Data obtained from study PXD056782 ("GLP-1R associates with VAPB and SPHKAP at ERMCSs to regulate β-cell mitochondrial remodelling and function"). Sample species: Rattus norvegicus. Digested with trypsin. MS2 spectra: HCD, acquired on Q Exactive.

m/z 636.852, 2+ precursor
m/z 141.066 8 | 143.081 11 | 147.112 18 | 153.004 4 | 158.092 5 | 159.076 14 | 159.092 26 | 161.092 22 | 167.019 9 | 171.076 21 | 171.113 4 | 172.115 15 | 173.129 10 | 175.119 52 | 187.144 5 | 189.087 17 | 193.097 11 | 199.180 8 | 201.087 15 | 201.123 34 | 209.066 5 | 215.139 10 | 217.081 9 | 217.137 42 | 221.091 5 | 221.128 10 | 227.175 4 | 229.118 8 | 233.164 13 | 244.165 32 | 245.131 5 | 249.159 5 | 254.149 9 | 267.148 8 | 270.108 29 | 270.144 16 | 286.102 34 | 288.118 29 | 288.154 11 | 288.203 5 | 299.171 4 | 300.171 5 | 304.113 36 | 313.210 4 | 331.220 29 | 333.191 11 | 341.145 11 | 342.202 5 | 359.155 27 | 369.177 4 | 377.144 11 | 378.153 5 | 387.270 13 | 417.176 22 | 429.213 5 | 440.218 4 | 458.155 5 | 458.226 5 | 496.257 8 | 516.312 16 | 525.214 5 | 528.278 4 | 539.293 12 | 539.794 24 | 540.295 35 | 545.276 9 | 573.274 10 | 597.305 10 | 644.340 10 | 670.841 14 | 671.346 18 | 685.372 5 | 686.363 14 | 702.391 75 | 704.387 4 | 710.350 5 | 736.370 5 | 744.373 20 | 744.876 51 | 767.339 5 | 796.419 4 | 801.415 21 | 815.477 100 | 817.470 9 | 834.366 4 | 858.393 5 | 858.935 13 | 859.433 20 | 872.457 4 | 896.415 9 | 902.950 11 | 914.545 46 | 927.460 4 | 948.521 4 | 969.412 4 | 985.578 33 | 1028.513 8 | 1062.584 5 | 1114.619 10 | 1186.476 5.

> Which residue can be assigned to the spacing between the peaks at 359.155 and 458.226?
The observed gap, 99.071, agrees with the residue mass of valine (V), 99.068.

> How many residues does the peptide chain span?
11 amino acid residues.

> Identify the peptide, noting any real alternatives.
#1 ASEAVIWEVLR [secure]

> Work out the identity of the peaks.
b2-H2O (141.066); y1-NH3 (158.092); b2 (159.076); Imm-W (159.092); y1 (175.119); b3-H2O (270.108); b3 (288.118); y2 (288.203); b4-H2O (341.145); internal EVL (342.202); b4 (359.155); y3 (387.270); internal IWE (429.213); b5-H2O (440.218); b5 (458.226); y4 (516.312); internal VIWE (528.278); y5-NH3 (685.372); y5 (702.391); y6 (815.477); y7 (914.545); y8 (985.578); y9 (1114.619)

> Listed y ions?
y1, y2, y3, y4, y5, y6, y7, y8 and y9.